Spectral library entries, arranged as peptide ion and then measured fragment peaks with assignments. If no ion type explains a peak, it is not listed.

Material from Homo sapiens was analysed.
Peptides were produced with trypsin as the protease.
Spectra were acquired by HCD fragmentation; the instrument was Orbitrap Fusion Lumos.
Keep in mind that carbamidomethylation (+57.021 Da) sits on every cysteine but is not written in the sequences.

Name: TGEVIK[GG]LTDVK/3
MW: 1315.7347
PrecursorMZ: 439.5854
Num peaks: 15
129.102 62 y1-H2O
130.086 35 y1-NH3
147.113 51 y1
159.076 62 b2
187.071 21 int(GE)
246.181 100 y2
286.140 19 int(GEV)
288.120 66 b3
361.206 24 y3
387.190 33 b4
462.257 35 y4
575.339 73 y5
577.314 27 b10-NH3++
817.482 37 y6
930.556 20 y7
Confidence in the match: 0.99